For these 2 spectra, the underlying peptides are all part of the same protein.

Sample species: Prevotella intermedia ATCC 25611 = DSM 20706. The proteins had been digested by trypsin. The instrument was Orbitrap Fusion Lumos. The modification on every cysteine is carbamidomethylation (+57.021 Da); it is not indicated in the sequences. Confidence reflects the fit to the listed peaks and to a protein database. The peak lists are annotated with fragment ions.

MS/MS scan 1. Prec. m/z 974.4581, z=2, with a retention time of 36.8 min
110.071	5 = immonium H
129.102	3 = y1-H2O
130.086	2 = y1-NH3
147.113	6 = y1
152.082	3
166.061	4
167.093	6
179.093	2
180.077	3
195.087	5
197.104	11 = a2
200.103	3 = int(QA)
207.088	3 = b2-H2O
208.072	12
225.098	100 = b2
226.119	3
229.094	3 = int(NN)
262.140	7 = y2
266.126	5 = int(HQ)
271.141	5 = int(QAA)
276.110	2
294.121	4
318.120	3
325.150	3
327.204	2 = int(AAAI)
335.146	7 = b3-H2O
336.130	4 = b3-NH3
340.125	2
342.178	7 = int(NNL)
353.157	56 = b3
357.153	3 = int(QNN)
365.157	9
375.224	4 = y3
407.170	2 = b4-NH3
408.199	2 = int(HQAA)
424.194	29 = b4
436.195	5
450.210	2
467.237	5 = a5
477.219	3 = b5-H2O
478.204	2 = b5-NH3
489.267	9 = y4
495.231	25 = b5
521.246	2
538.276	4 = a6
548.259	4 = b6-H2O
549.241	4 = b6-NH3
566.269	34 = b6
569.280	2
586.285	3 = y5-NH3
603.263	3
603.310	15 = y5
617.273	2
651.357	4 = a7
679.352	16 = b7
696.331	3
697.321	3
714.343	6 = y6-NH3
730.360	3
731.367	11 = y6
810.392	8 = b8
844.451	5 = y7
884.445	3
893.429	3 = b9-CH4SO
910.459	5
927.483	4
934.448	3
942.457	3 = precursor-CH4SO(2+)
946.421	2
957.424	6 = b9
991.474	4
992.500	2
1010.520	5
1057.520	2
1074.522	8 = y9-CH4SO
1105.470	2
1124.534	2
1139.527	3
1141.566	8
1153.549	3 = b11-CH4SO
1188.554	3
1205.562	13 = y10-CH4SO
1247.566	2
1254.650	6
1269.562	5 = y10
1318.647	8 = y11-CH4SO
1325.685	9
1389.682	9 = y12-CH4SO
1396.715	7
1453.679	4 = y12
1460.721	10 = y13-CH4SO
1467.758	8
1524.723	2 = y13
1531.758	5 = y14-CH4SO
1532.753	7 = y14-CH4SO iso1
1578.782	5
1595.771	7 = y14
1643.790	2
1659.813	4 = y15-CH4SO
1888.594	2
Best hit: SHQAAAIMM[Oxidation]M[Oxidation]IQNNLDK [probable]

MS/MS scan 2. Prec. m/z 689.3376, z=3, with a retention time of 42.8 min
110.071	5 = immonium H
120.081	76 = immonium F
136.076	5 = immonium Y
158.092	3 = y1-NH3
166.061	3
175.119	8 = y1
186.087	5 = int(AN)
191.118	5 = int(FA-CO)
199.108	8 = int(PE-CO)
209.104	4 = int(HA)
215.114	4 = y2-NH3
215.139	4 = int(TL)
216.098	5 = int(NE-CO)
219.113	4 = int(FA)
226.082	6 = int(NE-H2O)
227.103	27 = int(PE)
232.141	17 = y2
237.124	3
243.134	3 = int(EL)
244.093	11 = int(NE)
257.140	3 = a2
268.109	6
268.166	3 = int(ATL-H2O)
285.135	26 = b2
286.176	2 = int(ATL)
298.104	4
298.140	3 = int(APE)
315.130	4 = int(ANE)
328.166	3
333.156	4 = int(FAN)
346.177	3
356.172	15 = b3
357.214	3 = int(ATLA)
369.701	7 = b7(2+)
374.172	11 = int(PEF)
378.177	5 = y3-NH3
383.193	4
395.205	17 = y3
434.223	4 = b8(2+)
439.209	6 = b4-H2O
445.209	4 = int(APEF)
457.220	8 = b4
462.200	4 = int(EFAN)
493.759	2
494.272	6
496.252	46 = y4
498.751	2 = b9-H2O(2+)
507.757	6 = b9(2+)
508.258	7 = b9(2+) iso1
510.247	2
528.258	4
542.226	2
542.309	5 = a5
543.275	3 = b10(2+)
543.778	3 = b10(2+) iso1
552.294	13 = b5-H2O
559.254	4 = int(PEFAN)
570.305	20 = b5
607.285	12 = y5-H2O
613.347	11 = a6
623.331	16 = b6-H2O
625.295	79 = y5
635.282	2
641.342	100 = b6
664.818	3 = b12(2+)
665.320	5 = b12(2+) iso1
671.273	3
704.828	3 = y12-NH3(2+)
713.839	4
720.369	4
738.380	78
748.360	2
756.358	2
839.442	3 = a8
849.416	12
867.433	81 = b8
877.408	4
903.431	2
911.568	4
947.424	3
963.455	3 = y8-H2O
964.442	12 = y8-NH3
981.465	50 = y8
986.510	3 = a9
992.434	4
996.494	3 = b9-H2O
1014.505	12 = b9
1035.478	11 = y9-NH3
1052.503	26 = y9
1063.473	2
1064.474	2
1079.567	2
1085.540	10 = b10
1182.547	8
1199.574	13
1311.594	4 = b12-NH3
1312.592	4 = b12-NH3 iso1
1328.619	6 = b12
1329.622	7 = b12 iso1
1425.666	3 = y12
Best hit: FHATLAPEFANELETYGR [secure]

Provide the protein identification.
Urocanate hydratase (hutU, A0A2A6EE48).

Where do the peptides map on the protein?
FHATLAPEFANELETYGR (58-75), SHQAAAIMMMIQNNLDK (99-115).

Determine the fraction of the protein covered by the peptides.
The peptides include 35 of the 665 residues of the protein (5%).